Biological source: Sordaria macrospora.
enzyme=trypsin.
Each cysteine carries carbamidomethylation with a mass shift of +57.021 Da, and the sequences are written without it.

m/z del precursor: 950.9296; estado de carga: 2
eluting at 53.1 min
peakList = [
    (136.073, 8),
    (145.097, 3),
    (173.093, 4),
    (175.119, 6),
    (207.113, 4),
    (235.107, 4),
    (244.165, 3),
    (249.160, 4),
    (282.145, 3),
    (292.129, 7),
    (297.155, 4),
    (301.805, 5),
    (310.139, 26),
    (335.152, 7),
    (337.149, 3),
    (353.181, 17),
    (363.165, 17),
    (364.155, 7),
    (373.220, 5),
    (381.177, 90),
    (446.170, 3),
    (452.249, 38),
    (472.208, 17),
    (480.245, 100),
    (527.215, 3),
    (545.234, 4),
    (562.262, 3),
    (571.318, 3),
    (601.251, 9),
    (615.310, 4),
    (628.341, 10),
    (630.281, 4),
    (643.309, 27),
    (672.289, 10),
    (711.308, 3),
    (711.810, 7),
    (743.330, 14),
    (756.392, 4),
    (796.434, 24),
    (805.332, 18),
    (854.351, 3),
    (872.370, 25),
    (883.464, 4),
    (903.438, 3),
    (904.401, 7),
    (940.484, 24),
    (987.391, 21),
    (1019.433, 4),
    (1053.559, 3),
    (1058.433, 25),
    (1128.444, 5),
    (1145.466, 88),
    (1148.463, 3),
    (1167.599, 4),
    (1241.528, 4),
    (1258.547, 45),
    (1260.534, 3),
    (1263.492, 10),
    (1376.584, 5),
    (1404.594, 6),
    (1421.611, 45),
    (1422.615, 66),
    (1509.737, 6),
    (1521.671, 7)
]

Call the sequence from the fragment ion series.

The precursor's neutral mass is 1899.845 Da, given m/z 950.9296 and charge 2+.

Beginning at water plus a proton (19.018), read the y ions from the C-terminus:
y1 175.119: +156.101 = R
y2 335.152: +160.033 = C(+57.02)
y3 472.208: +137.056 = H
y4 601.251: +129.043 = E
y5 672.289: +71.038 = A
y6 743.330: +71.041 = A
y7 872.370: +129.040 = E
y8 987.391: +115.021 = D
y9 1058.433: +71.042 = A
y10 1145.466: +87.033 = S
y11 1258.547: +113.081 = L/I
y12 1421.611: +163.064 = Y
Mass difference, last y ion to MH+: 479.24 = a gap, left open

b-ion ladder, read starting at the N-terminus, from a single proton (1.007):
b ion 310.139: +309.132 = a gap, left open
b ion 381.177: +71.038 = A
b ion 480.245: +99.068 = V
b ion 643.309: +163.064 = Y
b ion 756.392: +113.083 = L/I

These steps get as far as (309.132 Da)AVYLSADEAAEHCR, leaving the gaps open. Each L may be isoleucine.

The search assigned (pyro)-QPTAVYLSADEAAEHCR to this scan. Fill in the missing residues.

309.132: (pyro)-QPT, 309.132 by calculation
Calculated mass 1899.842 Da; observed 1899.845 Da.

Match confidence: near certain
Annotated peaks: 175.119: y1 | 335.152: y2 | 472.208: y3 | 601.251: y4 | 672.289: y5 | 743.330: y6 | 872.370: y7 | 987.391: y8 | 1058.433: y9 | 1145.466: y10 | 1258.547: y11 | 1421.611: y12 | 711.308: y12++ | 310.139: b3 | 381.177: b4 | 480.245: b5 | 643.309: b6 | 756.392: b7 | 854.351: y7-H2O | 1128.444: y10-NH3 | 1241.528: y11-NH3 | 1404.594: y12-NH3 | 292.129: b3-H2O | 363.165: b4-H2O | 282.145: a3 | 353.181: a4 | 452.249: a5 | 615.310: a6 | 145.097: int. TA-CO | 173.093: int. TA | 1422.615: y12 13C
Likely interfering peptide: SFEYLDEDVPDDSESR (2+), giving 235.107: b2 | 527.215: b4 | 805.332: y7 | 904.401: y8 | 1019.433: y9 | 1148.463: y10 | 1263.492: y11 | 1376.584: y12